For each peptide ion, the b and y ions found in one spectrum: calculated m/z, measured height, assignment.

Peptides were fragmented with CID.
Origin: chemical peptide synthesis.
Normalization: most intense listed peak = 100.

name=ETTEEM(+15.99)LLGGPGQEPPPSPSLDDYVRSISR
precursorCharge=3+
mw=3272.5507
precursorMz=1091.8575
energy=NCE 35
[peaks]
309.688  1 "y5^2"
359.222  1 "y6^2"
375.235  1 "y3"
440.754  1 "y7^2"
461.188  1 "b4"
462.267  1 "y4"
498.267  1 "y8^2"
555.781  1 "y9^2"
590.230  1 "b5"
612.323  1 "y10^2"
618.368  1 "y5"
655.839  1 "y11^2"
704.365  26 "y12^2"
717.437  1 "y6"
737.266  1 "b6"
747.881  3 "y13^2"
796.407  7 "y14^2"
844.934  12 "y15^2"
850.350  1 "b7"
880.500  2 "y7"
893.460  100 "y16^2"
957.981  9 "y17^2"
963.434  4 "b8"
995.527  3 "y8"
1020.455  5 "b9"
1022.011  2 "y18^2"
1050.521  3 "y19^2"
1077.477  3 "b10"
1099.048  1 "y20^2"
1110.554  1 "y9"
1127.559  19 "y21^2"
1156.069  49 "y22^2"
1174.530  1 "b11"
1212.611  5 "y23^2"
1223.638  1 "y10"
1231.551  1 "b12"
1269.153  7 "y24^2"
1310.670  2 "y11"
1342.671  5 "y25^2"
1359.610  3 "b13"
1406.653  3 "b26^2"
1407.192  3 "y26^2"
1407.723  3 "y12"
1450.169  1 "b27^2"
1471.714  5 "y27^2"
1488.652  15 "b14"
1494.755  1 "y13"
1506.711  2 "b28^2"
1522.238  1 "y28^2"
1550.227  1 "b29^2"
1585.705  1 "b15"
1591.807  1 "y14"
1682.758  1 "b16"
1688.860  1 "y15"
1779.811  1 "b17"
1785.913  1 "y16"
1866.843  2 "b18"
1963.895  1 "b19"
//

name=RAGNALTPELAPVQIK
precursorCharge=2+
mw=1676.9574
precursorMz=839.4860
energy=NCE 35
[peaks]
260.197  2 "y2"
285.167  1 "b3"
388.255  4 "y3"
391.219  1 "b8^2"
399.210  1 "b4"
449.274  1 "y8^2"
455.741  1 "b9^2"
470.247  1 "b5"
487.324  1 "y4"
512.283  3 "b10^2"
547.801  3 "b11^2"
548.324  1 "y10^2"
583.331  8 "b6"
584.377  40 "y5"
640.385  5 "y12^2"
645.862  2 "b13^2"
655.414  10 "y6"
684.379  24 "b7"
697.406  1 "y13^2"
709.891  8 "b14^2"
725.917  1 "y14^2"
761.435  1 "y15^2"
768.498  9 "y7"
781.432  1 "b8"
897.540  1 "y8"
910.474  16 "b9"
994.593  19 "y9"
1023.558  18 "b10"
1094.595  100 "b11"
1095.641  67 "y10"
1191.648  1 "b12"
1208.725  2 "y11"
1279.762  1 "y12"
1290.716  20 "b13"
1393.805  1 "y13"
1418.775  15 "b14"
1450.826  1 "y14"
1521.864  1 "y15"
1531.859  7 "b15"
//

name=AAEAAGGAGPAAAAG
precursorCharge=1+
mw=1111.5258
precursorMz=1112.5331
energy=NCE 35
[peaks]
414.198  1 "b5"
457.241  7 "y6"
471.220  1 "b6"
514.262  18 "y7"
528.241  1 "b7"
585.299  5 "y8"
599.278  8 "b8"
642.321  8 "y9"
656.300  8 "b9"
699.342  18 "y10"
753.353  5 "b10"
770.379  10 "y11"
824.390  23 "b11"
841.416  7 "y12"
895.427  67 "b12"
966.464  100 "b13"
970.459  6 "y13"
1037.501  94 "b14"
1041.496  1 "y14"
//